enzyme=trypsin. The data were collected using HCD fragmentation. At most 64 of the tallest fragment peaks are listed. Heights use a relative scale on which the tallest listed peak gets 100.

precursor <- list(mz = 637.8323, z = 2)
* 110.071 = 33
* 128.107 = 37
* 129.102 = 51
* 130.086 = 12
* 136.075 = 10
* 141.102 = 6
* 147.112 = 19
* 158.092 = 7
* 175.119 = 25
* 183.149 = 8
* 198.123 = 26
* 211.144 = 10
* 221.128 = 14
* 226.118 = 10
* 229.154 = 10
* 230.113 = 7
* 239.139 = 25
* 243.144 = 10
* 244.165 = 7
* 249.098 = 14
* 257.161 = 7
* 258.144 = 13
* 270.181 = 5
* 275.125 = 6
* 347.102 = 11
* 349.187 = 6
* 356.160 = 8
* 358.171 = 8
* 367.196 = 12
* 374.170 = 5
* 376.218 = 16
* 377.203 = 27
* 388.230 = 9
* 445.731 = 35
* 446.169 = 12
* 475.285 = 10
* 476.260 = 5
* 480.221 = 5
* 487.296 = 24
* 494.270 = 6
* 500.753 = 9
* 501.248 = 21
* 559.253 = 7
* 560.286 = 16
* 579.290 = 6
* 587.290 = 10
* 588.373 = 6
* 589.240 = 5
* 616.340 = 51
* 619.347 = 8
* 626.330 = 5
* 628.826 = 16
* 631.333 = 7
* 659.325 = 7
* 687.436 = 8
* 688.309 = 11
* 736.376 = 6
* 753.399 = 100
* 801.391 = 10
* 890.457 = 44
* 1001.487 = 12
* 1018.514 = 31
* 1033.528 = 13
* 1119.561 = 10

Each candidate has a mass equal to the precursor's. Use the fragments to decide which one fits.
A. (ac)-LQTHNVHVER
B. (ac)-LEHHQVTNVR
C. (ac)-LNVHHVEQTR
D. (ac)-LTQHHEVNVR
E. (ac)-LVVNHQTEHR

D, which is (ac)-LTQHHEVNVR. Series b and y, matched ions: 7 for A, 7 for B, 3 for C, 13 for D and 3 for E.

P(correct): 99%
Marked peaks: y6 (753.399) | y5 (616.340) | y7 (890.457) | a1 (128.107) | y7(2+) (445.731) | imm(H) (110.071) | y8 (1018.514) | y6(2+) (377.203) | y1 (175.119) | b2-18 (239.139) | y4 (487.296) | b8(2+) (501.248) | y9(2+) (560.286) | precursor-18(2+) (628.826) | b3-18 (367.196) | a2 (229.154) | y9 (1119.561) | y8-18(2+) (500.753) | y3 (388.230) | y2-17 (257.161) | TQ internal (230.113) | y1-17 (158.092) | a5 (631.333) | b5 (659.325) | y6-17 (736.376) | HH internal (275.125) | HEVN internal (480.221)